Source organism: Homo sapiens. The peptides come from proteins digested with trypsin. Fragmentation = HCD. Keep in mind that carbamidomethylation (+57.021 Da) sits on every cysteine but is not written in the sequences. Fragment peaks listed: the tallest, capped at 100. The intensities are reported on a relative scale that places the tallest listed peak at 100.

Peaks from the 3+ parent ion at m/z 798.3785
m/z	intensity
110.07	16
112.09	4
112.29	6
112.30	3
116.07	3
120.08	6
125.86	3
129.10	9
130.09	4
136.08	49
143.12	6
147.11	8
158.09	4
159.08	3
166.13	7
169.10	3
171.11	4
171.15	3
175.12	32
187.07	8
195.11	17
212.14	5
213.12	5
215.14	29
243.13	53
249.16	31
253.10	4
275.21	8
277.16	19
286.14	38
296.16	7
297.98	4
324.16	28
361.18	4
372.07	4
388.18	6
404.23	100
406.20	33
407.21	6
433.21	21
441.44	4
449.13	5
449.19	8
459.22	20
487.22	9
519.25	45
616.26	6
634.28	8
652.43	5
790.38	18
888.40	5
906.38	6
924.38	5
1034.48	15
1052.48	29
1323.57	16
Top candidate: (ac)-GLEYLYLNVHDEDRDDQTR
Conf.: 90%
Also possible: none
Mods: acetylation on the N-terminus
Elemental formula: C102H153N29O38
Calculated mass: 2392.0931 Da
Mass error: +8.6 ppm
Bonds covered: 7 of 18
Protein match: Cytoplasmic dynein 1 light intermediate chain 1 (DYNC1LI1, Q9Y6G9)
Species: Homo sapiens
Measured neutral mass: 2392.114 Da
Fragment annotation:
- 175.12: y1
- 404.23: y3
- 519.25: y4
- 634.28: y5
- 790.38: y6
- 888.40: y14(2+)
- 213.12: b2
- 158.09: y1-NH3
- 616.26: y5-H2O
- 195.11: b2-H2O
- 324.16: b3-H2O
- 487.22: b4-H2O
- 215.14: int(LE-CO)
- 243.13: int(LE)
- 249.16: int(YL-CO)
- 253.10: int(HD)
- 277.16: int(YL)
- 388.18: int(LEY-H2O)
- 406.20: int(LEY)
- 110.07: immonium H
- 112.09: immonium R-NH3
- 136.08: immonium Y